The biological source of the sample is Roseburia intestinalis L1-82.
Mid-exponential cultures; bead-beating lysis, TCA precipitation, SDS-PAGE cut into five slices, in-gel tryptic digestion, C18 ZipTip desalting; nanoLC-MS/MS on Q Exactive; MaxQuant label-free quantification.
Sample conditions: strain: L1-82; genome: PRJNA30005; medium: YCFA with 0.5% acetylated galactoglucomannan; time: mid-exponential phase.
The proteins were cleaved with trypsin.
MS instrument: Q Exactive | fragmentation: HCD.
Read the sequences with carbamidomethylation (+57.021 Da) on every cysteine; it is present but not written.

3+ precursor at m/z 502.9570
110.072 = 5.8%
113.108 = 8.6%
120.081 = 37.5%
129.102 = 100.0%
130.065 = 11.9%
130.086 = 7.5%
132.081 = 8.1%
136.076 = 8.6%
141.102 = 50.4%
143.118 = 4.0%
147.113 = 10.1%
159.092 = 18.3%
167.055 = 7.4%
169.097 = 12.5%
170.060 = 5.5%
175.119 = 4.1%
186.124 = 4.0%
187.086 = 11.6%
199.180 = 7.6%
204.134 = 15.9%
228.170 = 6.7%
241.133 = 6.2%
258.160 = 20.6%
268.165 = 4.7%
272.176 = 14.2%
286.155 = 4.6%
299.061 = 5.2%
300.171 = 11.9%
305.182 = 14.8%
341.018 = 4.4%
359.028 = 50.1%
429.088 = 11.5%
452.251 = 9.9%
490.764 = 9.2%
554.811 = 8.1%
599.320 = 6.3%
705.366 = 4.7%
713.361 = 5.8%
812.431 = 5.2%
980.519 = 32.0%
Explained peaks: 120.08: immonium F | 129.10: y1-H2O | 130.09: y1-NH3 | 147.11: y1 | 159.09: immonium W | 186.12: y2-H2O | 204.13: y2 | 268.17: int(PAV) | 272.18: a2 | 300.17: b2 | 305.18: y3 | 452.25: y4 | 490.76: y9++ | 554.81: y10++ | 599.32: y5 | 713.36: y6 | 812.43: y7 | 980.52: y9
ID: IWVKPAVNFFTGK
Estimated probability: 98%
Error: +6.4 ppm; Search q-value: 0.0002; Residues the ladder does not order: I1-W2, P5-A6